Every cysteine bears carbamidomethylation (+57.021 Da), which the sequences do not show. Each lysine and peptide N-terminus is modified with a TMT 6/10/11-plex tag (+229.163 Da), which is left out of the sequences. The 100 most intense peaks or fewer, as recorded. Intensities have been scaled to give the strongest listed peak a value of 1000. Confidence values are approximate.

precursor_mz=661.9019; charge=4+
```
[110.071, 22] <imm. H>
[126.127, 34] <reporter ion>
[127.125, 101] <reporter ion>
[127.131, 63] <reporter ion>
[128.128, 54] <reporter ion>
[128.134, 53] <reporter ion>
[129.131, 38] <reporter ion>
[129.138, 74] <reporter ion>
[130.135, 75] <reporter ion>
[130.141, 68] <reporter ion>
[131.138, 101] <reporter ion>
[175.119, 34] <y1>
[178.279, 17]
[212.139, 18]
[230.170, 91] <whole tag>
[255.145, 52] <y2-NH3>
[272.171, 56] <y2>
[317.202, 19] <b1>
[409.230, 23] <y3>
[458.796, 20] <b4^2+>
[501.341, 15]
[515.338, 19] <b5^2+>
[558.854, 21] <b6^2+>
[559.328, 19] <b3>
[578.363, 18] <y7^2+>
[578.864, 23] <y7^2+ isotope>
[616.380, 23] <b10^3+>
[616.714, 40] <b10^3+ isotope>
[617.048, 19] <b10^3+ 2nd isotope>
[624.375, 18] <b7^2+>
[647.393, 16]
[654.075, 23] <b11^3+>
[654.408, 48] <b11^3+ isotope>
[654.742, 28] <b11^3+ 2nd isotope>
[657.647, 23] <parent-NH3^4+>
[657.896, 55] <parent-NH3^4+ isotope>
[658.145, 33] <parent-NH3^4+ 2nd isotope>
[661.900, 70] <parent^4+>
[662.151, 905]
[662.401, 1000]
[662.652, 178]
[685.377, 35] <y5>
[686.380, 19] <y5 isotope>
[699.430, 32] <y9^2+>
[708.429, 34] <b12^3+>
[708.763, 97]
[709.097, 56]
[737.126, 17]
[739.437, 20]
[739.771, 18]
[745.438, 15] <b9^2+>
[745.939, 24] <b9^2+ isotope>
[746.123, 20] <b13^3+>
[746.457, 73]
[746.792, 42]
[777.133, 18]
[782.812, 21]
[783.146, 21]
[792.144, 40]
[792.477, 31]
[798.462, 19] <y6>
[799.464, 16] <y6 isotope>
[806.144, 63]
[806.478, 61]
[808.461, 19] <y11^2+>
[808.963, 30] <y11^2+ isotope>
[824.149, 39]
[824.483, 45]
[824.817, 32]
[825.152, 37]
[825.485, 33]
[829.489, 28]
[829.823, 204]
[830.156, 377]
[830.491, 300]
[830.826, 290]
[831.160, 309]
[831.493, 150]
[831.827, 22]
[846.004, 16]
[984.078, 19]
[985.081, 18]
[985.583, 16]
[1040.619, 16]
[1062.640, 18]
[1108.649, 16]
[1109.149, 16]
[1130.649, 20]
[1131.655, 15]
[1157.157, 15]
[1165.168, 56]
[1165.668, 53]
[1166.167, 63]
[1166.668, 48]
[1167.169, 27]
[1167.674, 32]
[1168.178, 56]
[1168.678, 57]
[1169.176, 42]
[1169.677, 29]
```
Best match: SIEKISMLEKIYIHPR [secure]
Molecular formula: C113[13C]12H209N26[15N]3O30S; Error: +1.1 ppm; Source protein: Prothrombin (F2, A0A8C0SEK6); Position in protein: 485-500; Stretches of unproven order: I2-E3, L8-E9

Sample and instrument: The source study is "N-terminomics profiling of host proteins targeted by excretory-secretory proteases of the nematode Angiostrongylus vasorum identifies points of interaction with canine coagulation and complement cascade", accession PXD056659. Species listed for the study: Canis lupus familiaris and Angiostrongylus vasorum. The sample: material: plasma (citrate); health: healthy; tmt channels: Angiostrongylus vasorum ESP-treated and PBS control, 5 dogs each; extract: post-polymer N-terminal peptides (TAILS). Digestion was done with trypsin. The instrument was Orbitrap Fusion Lumos, and the fragmentation method was HCD.